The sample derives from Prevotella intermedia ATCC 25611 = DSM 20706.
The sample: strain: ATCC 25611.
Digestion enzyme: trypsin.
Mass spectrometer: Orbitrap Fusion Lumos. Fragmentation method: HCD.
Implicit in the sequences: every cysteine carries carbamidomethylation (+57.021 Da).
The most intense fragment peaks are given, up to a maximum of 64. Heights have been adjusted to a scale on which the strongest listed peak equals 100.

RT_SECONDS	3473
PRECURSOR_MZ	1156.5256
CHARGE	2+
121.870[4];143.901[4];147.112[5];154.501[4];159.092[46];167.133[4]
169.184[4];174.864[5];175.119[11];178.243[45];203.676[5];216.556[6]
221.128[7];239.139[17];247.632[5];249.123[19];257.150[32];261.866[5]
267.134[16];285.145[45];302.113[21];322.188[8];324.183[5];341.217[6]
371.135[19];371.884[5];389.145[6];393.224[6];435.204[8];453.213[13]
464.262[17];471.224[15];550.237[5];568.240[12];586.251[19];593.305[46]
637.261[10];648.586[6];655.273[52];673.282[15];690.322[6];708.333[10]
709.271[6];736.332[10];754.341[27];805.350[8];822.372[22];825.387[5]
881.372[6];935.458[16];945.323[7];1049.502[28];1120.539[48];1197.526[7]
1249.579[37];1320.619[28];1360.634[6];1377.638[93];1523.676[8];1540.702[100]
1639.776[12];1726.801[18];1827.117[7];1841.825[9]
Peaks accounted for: 1540.702 = y14 | 1377.638 = y13 | 655.273 = b5-H2O | 1120.539 = y10 | 159.092 = Imm-W | 593.305 = y5 | 285.145 = b2 | 1249.579 = y11 | 257.150 = a2 | 1049.502 = y9 | 1320.619 = y12 | 754.341 = b6-H2O | 822.372 = y7 | 302.113 = internal-WD | 371.135 = internal-WDS-H2O | 586.251 = b4 | 1726.801 = y16 | 464.262 = y4 | 935.458 = y8 | 267.134 = b2-H2O | 471.224 = b3 | 673.282 = b5 | 453.213 = b3-H2O | 1639.776 = y15 | 568.240 = b4-H2O | 175.119 = y1 | 708.333 = y6 | 1841.825 = y17 | 805.350 = y7-NH3 | 322.188 = y2 | 1523.676 = y14-NH3 | 389.145 = internal-WDS | 393.224 = y3 | 690.322 = y6-H2O
Peptide: [+42.0106]-ELWDSVYGAEANINDEAAFR - moderate, 75%
Observed mass: 2311.037 Da